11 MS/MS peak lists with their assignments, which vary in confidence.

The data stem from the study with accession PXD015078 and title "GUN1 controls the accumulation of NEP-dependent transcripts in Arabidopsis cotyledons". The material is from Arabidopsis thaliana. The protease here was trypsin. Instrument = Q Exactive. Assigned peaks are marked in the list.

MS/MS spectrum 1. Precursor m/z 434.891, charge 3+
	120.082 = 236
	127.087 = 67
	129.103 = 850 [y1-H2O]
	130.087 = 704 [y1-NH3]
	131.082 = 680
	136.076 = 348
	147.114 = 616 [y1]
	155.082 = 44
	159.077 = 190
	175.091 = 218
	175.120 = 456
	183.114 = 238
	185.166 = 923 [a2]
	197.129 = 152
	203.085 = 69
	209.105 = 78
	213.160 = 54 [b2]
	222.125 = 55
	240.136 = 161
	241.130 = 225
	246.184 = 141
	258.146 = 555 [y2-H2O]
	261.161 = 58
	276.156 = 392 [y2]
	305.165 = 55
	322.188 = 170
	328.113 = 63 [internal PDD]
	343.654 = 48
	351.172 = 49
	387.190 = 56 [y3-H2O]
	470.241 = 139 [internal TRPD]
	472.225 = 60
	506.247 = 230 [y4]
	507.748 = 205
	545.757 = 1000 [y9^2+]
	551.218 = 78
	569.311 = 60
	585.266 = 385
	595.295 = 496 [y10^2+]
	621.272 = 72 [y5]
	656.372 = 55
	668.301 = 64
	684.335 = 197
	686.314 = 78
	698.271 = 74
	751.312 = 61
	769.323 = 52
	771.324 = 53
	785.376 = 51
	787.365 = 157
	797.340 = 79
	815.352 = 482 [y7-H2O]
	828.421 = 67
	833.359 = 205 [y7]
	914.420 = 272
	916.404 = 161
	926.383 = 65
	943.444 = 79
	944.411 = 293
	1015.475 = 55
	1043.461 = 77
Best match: LVTRPDDTEEK
Est. probability: 98%
Explained intensity: 51%
Order taken from the database: T3-R4, P5-D6, T8-E9

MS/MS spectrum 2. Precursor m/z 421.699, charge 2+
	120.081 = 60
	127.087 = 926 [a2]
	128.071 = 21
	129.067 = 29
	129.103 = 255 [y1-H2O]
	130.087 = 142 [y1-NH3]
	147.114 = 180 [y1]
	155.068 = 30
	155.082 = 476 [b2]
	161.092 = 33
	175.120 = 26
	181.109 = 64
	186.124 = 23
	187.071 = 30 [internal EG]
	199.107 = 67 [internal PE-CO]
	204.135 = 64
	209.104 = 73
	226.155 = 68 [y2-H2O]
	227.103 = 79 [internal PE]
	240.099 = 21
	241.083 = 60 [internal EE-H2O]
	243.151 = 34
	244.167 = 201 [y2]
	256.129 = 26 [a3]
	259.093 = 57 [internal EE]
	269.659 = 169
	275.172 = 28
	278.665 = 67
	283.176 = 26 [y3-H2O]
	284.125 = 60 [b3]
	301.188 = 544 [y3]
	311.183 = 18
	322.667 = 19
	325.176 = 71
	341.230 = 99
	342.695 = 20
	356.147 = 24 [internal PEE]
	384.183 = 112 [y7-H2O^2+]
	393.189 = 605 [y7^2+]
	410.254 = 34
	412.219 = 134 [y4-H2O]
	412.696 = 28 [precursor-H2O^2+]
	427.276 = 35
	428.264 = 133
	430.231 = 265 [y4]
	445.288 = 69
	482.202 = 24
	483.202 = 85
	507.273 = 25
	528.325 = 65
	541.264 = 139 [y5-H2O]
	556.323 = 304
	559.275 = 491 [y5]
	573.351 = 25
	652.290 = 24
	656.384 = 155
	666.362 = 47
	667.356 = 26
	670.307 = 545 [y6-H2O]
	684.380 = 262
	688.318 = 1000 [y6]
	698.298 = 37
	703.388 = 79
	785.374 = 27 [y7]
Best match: GPEEEGPK
Est. probability: 99%
Explained intensity: 73%
Taxon: Arabidopsis thaliana
Order taken from the database: none

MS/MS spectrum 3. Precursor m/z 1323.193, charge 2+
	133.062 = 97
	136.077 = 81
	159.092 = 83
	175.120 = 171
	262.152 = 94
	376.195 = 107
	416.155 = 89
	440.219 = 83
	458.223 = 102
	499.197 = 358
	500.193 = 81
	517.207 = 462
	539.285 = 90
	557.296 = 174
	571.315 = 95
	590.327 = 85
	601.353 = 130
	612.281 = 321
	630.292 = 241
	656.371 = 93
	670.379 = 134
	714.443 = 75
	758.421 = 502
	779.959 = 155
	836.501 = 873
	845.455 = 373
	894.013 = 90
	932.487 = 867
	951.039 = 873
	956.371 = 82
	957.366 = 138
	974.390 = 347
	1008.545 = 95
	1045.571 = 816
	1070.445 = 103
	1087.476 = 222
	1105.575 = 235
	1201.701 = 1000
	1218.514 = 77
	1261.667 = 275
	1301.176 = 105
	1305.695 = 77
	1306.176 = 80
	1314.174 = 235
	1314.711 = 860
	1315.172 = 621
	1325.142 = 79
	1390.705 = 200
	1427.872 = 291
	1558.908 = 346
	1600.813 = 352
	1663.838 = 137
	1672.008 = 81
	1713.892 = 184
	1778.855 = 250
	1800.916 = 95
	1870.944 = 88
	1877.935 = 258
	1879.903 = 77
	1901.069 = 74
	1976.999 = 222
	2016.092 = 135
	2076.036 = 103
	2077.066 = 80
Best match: unknown

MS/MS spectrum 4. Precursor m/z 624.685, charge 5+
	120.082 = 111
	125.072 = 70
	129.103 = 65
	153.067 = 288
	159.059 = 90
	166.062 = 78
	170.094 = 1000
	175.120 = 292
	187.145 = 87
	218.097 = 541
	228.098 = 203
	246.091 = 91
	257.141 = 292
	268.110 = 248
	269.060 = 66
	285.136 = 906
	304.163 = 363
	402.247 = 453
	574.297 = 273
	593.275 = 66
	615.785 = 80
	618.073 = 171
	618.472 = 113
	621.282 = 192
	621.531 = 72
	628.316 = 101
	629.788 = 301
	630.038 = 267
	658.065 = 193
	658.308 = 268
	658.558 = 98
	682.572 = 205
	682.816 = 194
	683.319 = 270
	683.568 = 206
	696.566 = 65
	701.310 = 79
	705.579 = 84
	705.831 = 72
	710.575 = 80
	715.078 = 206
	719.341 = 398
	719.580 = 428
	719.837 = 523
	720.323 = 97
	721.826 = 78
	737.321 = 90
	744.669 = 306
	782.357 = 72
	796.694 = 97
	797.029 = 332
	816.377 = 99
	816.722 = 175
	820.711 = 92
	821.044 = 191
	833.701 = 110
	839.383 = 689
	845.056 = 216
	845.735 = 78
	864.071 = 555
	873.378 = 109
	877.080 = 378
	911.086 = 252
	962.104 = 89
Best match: no reliable match

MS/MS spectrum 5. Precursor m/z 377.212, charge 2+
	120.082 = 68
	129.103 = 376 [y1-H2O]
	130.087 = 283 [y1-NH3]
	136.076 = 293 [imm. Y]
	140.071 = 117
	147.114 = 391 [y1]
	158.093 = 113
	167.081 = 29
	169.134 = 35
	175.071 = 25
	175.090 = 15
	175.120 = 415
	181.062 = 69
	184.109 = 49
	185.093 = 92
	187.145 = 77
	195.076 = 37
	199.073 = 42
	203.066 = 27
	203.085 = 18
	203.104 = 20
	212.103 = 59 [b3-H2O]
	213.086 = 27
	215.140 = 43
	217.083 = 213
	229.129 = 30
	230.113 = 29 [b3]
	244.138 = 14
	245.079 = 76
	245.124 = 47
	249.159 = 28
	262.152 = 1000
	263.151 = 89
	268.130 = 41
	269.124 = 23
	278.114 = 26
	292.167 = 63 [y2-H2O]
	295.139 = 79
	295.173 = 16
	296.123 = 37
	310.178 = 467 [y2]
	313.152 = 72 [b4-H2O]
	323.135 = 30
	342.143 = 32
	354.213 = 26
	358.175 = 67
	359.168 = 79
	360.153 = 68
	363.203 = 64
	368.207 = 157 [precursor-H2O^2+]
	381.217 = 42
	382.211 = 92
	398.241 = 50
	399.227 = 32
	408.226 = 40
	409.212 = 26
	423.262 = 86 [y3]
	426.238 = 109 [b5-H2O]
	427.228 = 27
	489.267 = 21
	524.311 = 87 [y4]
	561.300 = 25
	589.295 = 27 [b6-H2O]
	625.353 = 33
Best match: AASTLYK
Est. probability: 60%

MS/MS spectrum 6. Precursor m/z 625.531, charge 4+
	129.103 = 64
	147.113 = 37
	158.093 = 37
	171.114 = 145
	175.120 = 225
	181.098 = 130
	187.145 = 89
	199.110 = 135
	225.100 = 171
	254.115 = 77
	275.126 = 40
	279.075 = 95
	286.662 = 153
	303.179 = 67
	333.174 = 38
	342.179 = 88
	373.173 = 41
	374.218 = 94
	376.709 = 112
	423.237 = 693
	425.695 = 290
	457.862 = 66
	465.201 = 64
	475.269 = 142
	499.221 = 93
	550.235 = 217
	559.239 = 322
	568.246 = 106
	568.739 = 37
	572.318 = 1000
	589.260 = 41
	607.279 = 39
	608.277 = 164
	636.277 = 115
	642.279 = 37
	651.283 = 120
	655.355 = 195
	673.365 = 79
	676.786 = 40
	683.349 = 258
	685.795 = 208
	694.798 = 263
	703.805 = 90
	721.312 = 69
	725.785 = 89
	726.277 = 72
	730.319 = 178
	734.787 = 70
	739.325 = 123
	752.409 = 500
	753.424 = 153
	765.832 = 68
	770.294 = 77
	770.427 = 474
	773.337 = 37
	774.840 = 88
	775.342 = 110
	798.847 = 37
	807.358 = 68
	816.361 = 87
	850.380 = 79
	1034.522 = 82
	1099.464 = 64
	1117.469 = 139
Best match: unidentified

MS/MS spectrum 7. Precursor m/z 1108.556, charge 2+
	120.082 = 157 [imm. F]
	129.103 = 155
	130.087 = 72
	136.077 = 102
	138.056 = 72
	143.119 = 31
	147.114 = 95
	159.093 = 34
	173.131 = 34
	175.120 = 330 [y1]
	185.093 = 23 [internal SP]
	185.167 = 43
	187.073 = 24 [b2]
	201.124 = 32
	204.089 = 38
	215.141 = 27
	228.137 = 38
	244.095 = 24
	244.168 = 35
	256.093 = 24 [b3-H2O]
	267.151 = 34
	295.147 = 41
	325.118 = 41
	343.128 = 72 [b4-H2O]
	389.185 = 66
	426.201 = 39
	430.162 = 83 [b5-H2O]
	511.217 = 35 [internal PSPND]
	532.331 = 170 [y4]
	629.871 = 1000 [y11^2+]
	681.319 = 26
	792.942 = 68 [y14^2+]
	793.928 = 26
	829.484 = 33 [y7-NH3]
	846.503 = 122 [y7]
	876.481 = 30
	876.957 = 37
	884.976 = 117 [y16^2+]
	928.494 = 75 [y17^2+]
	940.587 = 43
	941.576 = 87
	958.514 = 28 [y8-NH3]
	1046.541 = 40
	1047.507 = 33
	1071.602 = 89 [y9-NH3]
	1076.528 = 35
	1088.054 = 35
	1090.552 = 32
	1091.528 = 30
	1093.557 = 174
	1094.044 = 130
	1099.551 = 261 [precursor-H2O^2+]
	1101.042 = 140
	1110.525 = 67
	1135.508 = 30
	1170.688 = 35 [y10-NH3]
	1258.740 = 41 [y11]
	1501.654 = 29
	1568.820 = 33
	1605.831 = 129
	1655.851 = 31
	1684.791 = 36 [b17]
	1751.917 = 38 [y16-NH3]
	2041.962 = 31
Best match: (+42.01)-GSSSSPSPNDAVLESARPFLR
Est. probability: 90%
Explained intensity: 55%
Order taken from the database: G1-S2, P6-S7, P8-D10, A11-E14, S15-R17, P18-L20

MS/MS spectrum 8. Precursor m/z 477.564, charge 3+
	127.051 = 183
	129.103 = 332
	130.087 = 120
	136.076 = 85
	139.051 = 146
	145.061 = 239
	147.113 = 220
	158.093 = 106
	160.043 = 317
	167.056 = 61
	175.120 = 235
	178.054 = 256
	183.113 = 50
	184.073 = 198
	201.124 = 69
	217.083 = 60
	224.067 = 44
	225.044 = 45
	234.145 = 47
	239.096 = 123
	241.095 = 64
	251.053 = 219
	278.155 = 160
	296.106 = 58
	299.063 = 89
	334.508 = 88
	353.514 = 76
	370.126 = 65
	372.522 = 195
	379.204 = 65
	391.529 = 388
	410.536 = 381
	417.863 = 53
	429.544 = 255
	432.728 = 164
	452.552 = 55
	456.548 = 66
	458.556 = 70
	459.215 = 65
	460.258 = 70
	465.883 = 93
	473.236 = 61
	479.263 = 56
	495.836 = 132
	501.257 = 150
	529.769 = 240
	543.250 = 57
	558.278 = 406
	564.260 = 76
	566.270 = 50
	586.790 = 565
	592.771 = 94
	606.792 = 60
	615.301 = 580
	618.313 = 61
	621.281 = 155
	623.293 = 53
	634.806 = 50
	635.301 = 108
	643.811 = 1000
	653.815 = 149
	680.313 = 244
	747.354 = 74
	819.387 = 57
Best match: no confident match

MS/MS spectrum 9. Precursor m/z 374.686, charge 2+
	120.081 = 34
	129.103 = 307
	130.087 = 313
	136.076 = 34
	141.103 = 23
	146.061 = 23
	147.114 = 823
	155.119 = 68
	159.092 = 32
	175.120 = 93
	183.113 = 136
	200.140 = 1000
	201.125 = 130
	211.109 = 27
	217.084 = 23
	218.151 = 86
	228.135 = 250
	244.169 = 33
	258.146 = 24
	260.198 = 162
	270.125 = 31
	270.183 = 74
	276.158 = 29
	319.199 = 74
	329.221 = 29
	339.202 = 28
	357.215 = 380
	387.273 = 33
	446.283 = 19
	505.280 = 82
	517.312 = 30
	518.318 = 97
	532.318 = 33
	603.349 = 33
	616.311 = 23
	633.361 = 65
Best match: unidentified

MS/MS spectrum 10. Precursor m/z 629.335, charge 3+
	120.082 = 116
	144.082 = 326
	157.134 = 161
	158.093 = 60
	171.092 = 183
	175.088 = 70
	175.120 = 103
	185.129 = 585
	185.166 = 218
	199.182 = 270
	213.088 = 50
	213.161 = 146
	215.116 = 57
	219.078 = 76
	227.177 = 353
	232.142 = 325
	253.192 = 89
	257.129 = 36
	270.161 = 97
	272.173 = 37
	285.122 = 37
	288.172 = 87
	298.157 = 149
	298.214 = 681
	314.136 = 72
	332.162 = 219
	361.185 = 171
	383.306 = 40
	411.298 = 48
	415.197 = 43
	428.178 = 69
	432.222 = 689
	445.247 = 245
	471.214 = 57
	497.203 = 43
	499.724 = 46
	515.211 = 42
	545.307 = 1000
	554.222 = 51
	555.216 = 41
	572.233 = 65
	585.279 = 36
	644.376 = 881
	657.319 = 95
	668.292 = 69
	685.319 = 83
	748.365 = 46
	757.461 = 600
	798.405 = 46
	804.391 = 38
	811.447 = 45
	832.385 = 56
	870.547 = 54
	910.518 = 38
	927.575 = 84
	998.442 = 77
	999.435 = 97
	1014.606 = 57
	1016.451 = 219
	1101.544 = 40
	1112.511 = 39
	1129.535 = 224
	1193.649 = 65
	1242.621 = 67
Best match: none found

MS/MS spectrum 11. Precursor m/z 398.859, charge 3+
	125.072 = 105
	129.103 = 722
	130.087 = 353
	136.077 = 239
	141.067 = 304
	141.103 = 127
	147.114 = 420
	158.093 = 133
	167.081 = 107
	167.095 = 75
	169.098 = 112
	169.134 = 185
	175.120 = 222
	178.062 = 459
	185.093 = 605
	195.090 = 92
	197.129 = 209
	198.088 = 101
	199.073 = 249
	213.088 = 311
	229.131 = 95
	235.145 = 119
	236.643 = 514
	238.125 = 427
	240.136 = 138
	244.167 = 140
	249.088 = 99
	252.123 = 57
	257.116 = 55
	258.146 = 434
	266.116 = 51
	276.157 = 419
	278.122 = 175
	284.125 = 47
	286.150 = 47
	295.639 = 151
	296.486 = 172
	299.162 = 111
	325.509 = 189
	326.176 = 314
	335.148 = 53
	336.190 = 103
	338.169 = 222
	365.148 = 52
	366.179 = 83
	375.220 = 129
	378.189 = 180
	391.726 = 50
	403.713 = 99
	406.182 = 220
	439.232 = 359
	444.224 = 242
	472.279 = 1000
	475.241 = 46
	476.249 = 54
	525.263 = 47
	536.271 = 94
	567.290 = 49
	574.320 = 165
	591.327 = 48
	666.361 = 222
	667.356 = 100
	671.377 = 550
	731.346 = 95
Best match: unassigned